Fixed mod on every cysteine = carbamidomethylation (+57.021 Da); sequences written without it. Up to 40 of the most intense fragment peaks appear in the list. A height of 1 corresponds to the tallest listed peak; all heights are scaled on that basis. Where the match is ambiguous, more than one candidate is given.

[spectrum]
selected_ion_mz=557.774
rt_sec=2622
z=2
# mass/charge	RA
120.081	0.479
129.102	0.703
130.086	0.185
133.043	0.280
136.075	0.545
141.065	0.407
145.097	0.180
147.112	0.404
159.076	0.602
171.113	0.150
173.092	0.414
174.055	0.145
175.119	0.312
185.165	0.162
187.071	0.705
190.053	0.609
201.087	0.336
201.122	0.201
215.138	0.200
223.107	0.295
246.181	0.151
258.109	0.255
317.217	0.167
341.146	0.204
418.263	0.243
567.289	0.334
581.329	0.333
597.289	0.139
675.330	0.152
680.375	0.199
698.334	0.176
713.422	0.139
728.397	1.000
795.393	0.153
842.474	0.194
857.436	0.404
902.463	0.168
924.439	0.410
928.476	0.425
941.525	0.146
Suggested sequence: ADAEFYTAVK
ID confidence: 99%
PTMs: none
Formula: C51H75N11O17
Cleavages seen: 8 of 9
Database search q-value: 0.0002
Neutral mass: 1113.533 Da
Marked peaks:
y6	728.397
b2	187.071
y1-H2O	129.102
a2	159.076
immonium Y	136.075
immonium F	120.081
y8	928.476
internal TA	173.092
y1	147.112
y7	857.436
internal AE	201.087
y5	581.329
b3	258.109
y4	418.263
y1-NH3	130.086
internal TA-CO	145.097
y3	317.217
y2	246.181
internal AV	171.113

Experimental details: The digest was prepared with trypsin. Fragmentation method: HCD.